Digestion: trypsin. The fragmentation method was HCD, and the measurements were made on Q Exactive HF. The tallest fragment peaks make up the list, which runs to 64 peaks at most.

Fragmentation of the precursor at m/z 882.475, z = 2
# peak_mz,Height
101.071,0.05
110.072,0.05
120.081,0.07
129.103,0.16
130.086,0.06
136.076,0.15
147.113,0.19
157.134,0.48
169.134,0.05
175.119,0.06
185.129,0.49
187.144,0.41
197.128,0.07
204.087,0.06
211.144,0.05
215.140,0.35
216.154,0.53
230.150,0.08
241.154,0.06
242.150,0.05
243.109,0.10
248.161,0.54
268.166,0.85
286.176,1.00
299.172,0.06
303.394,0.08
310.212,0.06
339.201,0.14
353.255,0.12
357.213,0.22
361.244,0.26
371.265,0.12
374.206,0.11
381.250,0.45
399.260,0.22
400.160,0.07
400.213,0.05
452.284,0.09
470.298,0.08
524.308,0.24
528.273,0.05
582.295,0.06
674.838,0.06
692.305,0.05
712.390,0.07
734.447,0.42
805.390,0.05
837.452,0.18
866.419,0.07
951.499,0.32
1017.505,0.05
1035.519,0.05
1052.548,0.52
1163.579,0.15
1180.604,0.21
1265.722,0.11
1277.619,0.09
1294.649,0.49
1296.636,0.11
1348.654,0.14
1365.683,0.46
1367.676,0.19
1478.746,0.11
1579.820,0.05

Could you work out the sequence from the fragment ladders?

The neutral mass of the precursor (m/z 882.475, 2+) is 1762.935 Da.

y ladder (C-terminus first), start = water + proton (19.018):
y1 147.113: +128.095 = K
y2 248.161: +101.048 = T
y3 361.244: +113.083 = L/I
y4 524.308: +163.064 = Y
y6 734.447: +210.139 = a gap consistent with L/I + P
y7 837.452: +103.005 = C
y8 951.499: +114.047 = N
y9 1052.548: +101.049 = T
y10 1180.604: +128.056 = Q
y11 1294.649: +114.045 = N
y12 1365.683: +71.034 = A
y14 1579.820: +214.137 = a gap consistent with L/I + T
From the last y ion up to MH+: 184.12 = a gap consistent with A + L/I

The b-ion series, read from the N-terminus, with a start of 1.007 (one proton):
b2 185.129: +184.122 = a gap consistent with A + L/I
b3 286.176: +101.047 = T
b4 399.260: +113.084 = L/I
b5 470.298: +71.038 = A

That gives [gap 184.122]TLANQTNC[gap 210.139]YLTK; these steps do not settle the rest. I and L are not distinguished.

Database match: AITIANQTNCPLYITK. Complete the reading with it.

184.122 Da is AI, whose residues add up to 184.121.
210.139 Da is PL, whose residues add up to 210.137.
The whole peptide comes to 1762.929 Da, against 1762.935 measured.

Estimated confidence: 99%
Identified fragments: imm Q 101.071, y1-H2O 129.103, y1-NH3 130.086, imm Y 136.076, y1 147.113, a2 157.134, b2 185.129, internal IT-CO 187.144, internal IT-H2O 197.128, internal PL 211.144, internal IT 215.140, y2-H2O 230.150, internal NQ 243.109, y2 248.161, b3-H2O 268.166, b3 286.176, internal IAN 299.172, y3 361.244, a4 371.265, internal PLY 374.206, b4-H2O 381.250, b4 399.260, b5-H2O 452.284, b5 470.298, y4 524.308, y10-NH3++ 582.295, y12-NH3++ 674.838, y6 734.447, y7 837.452, y8 951.499, y9-NH3 1035.519, y9 1052.548, y10-NH3 1163.579, y10 1180.604, y11-NH3 1277.619, y11 1294.649, y12-NH3 1348.654, y12 1365.683, y14 1579.820